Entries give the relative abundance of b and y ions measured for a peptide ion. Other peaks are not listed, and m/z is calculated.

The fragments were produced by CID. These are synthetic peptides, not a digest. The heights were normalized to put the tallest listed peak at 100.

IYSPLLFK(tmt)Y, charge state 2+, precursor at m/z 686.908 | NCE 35
1. 1096.660=18.01 "y7"
2. 1009.628=27.00 "y6"
3. 912.576=4.00 "y5"
4. 834.476=12.00 "b7"
5. 799.492=20.00 "y4"
6. 630.365=5.00 "y8(2+)"
7. 596.371=68.99 "b8(2+)"
8. 574.324=18.01 "b5"
9. 548.834=75.98 "y7(2+)"
10. 539.339=60.01 "y2"
11. 505.318=100.00 "y6(2+)"
12. 461.239=2.00 "b4"
13. 400.249=1.00 "y4(2+)"
14. 364.187=11.00 "b3"
15. 277.155=7.00 "b2"

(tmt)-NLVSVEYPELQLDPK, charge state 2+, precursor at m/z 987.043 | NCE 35
1. 1729.921=100.00 "b13"
2. 1629.873=2.00 "y14"
3. 1614.894=8.00 "b12"
4. 1516.789=5.00 "y13"
5. 1501.810=9.00 "b11"
6. 1417.721=14.00 "y12"
7. 1373.751=10.00 "b10"
8. 1330.689=4.00 "y11"
9. 1260.667=14.00 "b9"
10. 1231.620=8.00 "y10"
11. 1102.578=14.00 "y9"
12. 1034.572=56.01 "b7"
13. 939.515=21.00 "y8"
14. 871.509=42.99 "b6"
15. 842.462=3.00 "y7"
16. 815.440=2.00 "y14(2+)"
17. 742.466=14.00 "b5"
18. 713.419=8.00 "y6"
19. 643.398=12.00 "b4"
20. 616.314=2.00 "y10(2+)"
21. 600.335=4.00 "y5"
22. 556.366=20.00 "b3"
23. 472.277=3.00 "y4"
24. 470.261=2.00 "y8(2+)"
25. 457.297=14.00 "b2"
26. 359.193=3.00 "y3"
27. 344.213=7.00 "b1"

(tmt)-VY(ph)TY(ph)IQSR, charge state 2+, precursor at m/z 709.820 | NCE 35
1. 1244.520=21.00 "b7"
2. 1157.488=99.02 "b6"
3. 1090.401=100.00 "y7"
4. 1029.430=99.02 "b5"
5. 916.346=39.99 "b4"
6. 847.371=45.00 "y6"
7. 746.323=13.00 "y5"
8. 673.316=20.00 "b3"
9. 572.268=50.00 "b2"
10. 545.704=3.00 "y7(2+)"
11. 503.294=33.01 "y4"
12. 390.210=52.00 "y3"
13. 373.665=2.00 "y5(2+)"
14. 329.239=77.98 "b1"
15. 262.151=46.00 "y2"

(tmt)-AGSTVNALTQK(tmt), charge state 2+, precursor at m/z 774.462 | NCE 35
1. 1247.716=39.99 "y10"
2. 1190.694=39.99 "y9"
3. 1172.647=39.99 "b10"
4. 1103.662=20.00 "y8"
5. 1044.589=39.99 "b9"
6. 1002.615=39.99 "y7"
7. 943.541=79.98 "b8"
8. 903.546=100.00 "y6"
9. 830.457=79.98 "b7"
10. 789.503=39.99 "y5"
11. 759.420=60.01 "b6"
12. 718.466=60.01 "y4"
13. 645.377=60.01 "b5"
14. 605.382=100.00 "y3"
15. 546.308=60.01 "b4"
16. 504.334=39.99 "y2"
17. 445.261=20.00 "b3"
18. 376.276=79.98 "y1"
19. 358.229=20.00 "b2"
20. 301.207=39.99 "b1"

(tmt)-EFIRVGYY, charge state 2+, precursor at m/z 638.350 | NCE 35
1. 1094.620=4.65 "b7"
2. 931.556=6.98 "b6"
3. 917.488=86.04 "y7"
4. 874.535=1.16 "b5"
5. 775.466=8.14 "b4"
6. 770.420=25.59 "y6"
7. 657.336=16.28 "y5"
8. 619.365=48.83 "b3"
9. 547.813=100.00 "b7(2+)"
10. 506.281=55.81 "b2"
11. 501.234=4.65 "y4"
12. 466.282=31.40 "b6(2+)"
13. 459.248=4.65 "y7(2+)"
14. 437.771=6.98 "b5(2+)"
15. 402.166=2.33 "y3"
16. 388.237=74.41 "b4(2+)"
17. 359.213=50.00 "b1"
18. 345.145=17.44 "y2"
19. 182.081=2.33 "y1"

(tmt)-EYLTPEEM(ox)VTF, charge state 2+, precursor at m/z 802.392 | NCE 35
1. 1337.650=21.21 "b9"
2. 1245.571=3.03 "y10"
3. 1238.581=6.06 "b8"
4. 1091.546=9.09 "b7"
5. 1082.507=3.03 "y9"
6. 969.423=21.21 "y8"
7. 962.503=9.09 "b6"
8. 868.376=66.64 "y7"
9. 771.323=51.52 "y6"
10. 736.408=100.00 "b4"
11. 642.280=3.03 "y5"
12. 635.360=30.29 "b3"
13. 522.276=6.06 "b2"
14. 513.238=3.03 "y4"
15. 359.213=3.03 "b1"
16. 267.134=9.09 "y2"

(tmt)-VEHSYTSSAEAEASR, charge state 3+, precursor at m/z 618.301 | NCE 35
1. 1258.555=4.00 "y12"
2. 1171.523=11.00 "y11"
3. 1033.515=2.00 "b7"
4. 1008.459=66.02 "y10"
5. 946.483=5.00 "b6"
6. 907.412=89.99 "y9"
7. 845.435=12.00 "b5"
8. 839.892=6.00 "b14(2+)"
9. 820.380=77.00 "y8"
10. 796.375=17.00 "b13(2+)"
11. 762.832=2.00 "y14(2+)"
12. 760.857=18.99 "b12(2+)"
13. 733.348=77.98 "y7"
14. 698.310=4.00 "y13(2+)"
15. 696.336=25.00 "b11(2+)"
16. 682.372=24.00 "b4"
17. 662.310=100.00 "y6"
18. 660.817=50.98 "b10(2+)"
19. 629.781=3.00 "y12(2+)"
20. 596.296=22.00 "b9(2+)"
21. 595.340=43.99 "b3"
22. 586.265=3.00 "y11(2+)"
23. 560.777=9.00 "b8(2+)"
24. 533.268=71.00 "y5"
25. 517.261=30.00 "b7(2+)"
26. 504.733=2.00 "y10(2+)"
27. 473.745=34.01 "b6(2+)"
28. 462.231=33.01 "y4"
29. 458.281=34.01 "b2"
30. 423.221=54.00 "b5(2+)"
31. 341.690=64.01 "b4(2+)"
32. 333.188=81.98 "y3"
33. 329.239=6.00 "b1"
34. 298.174=32.01 "b3(2+)"
35. 262.151=5.00 "y2"

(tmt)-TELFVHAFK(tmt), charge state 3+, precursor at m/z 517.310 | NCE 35
1. 819.481=87.99 "b5"
2. 731.440=14.00 "y4"
3. 720.413=31.01 "b4"
4. 594.381=91.02 "y3"
5. 587.827=7.00 "b8(2+)"
6. 573.345=9.00 "b3"
7. 545.834=7.00 "y7(2+)"
8. 523.344=64.01 "y2"
9. 489.292=1.00 "y6(2+)"
10. 478.774=100.00 "b6(2+)"
11. 460.260=6.00 "b2"
12. 415.758=4.00 "y5(2+)"
13. 376.276=20.00 "y1"
14. 366.224=48.00 "y4(2+)"